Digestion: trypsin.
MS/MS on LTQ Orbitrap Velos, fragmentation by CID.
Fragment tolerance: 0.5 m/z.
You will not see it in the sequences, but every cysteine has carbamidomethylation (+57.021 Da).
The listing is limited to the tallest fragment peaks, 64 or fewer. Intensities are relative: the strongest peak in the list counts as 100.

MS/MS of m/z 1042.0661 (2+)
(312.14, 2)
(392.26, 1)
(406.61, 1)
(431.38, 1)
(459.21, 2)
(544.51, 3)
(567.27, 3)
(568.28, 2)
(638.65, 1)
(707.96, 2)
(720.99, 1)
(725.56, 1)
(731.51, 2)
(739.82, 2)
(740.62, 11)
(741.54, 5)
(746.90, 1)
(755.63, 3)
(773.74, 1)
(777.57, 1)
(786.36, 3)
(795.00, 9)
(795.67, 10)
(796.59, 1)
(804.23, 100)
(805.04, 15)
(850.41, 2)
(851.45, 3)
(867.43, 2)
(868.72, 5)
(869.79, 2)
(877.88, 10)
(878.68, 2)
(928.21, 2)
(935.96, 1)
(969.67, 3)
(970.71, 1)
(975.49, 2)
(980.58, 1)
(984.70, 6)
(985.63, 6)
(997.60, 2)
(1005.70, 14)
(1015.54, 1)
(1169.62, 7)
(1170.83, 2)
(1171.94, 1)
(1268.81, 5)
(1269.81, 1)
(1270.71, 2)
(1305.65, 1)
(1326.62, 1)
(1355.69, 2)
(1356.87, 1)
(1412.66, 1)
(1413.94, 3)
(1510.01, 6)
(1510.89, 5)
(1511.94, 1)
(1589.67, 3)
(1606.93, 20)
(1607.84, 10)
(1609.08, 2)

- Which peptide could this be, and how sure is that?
  DITFPPGSVEATQPVLKQR (almost certain, 99%)

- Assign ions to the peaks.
  544.51: y4
740.62: y6 +PV
868.72: y7 +Q
969.67: y8 +T
1169.62: y10 +EA
1268.81: y11 +V
1510.01: y14 +PGS
755.63: y14++
1606.93: y15 +P
804.23: y15++
877.88: y16++ +F
928.21: y17++ +T
984.70: y18++ +I
795.00: y15-H2O++
459.21: b4-H2O
741.54: y6 iso1
869.79: y7 iso1
970.71: y8 iso1
1269.81: y11 iso1
1510.89: y14 iso1
1607.84: y15 iso1

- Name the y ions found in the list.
  y4, y6, y7, y8, y10, y11, y14, y15, y16, y17 and y18.

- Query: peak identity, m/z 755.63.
  Ion y14++ is the peak at m/z 755.63: the last 14 residues (PGSVEATQPVLKQR), charge 2+.

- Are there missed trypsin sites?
  Yes, 1: after K17.